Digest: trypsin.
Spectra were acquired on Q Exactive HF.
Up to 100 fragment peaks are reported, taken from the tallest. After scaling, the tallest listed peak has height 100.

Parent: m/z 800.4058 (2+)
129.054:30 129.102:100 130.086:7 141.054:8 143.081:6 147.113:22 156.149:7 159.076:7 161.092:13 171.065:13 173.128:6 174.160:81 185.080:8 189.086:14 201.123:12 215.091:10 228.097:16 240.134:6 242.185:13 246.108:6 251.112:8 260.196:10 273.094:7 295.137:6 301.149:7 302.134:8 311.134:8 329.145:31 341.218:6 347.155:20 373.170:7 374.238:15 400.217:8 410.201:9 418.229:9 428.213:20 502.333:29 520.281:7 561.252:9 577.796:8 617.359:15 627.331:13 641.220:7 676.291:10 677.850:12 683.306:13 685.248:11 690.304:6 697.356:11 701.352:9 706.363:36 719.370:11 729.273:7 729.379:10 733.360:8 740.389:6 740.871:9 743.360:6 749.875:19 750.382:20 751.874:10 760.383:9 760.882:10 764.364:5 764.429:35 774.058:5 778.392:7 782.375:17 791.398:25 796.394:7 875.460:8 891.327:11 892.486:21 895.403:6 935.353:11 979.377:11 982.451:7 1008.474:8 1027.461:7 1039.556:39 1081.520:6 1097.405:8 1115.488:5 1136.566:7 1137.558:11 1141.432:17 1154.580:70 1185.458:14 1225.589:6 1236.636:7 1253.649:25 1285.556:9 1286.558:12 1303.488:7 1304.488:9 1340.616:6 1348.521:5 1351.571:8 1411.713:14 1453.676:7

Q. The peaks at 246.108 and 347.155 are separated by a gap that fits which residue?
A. The residue matching the gap of 101.047 is threonine (T), residue mass 101.048.

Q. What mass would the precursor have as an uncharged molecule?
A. 1598.797 Da, where the mass equals 2 times (m/z − 1.00728).

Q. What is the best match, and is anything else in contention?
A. {"TSGTVDFQFDKNLK": 0.99}

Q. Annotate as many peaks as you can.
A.
y1 +K 147.11
y2 +L 260.20
y3 +N 374.24
y4 +K 502.33
y5 +D 617.36
y6 +F 764.43
y7 +Q 892.49
y8 +F 1039.56
y8++ 520.28
y9 +D 1154.58
y9++ 577.80
y10 +V 1253.65
y10++ 627.33
y11++ +T 677.85
y12 +G 1411.71
y12++ 706.36
y13++ +S 749.88
b2 +TS 189.09
b3 +G 246.11
b4 +T 347.16
b6 +VD 561.25
b12 1340.62
y1-H2O 129.10
y1-NH3 130.09
y2-H2O 242.19
y7-NH3 875.46
y9-H2O 1136.57
y9-NH3 1137.56
y12-H2O++ 697.36
y13-H2O++ 740.87
b3-H2O 228.10
b4-H2O 329.15
b5-H2O 428.21
b7-H2O 690.30
a2 161.09
prec-H2O++ 791.40
internal GT 159.08
internal GTVD 373.17
y13++ isotope 750.38
Probable second peptide in the scan: ISIGGGSC[Carbamidomethyl]AISGGYGSR/2 at m/z 799.88, with b2 201.12, y7 683.31, y8 796.39, y10 1027.46, y14 1285.56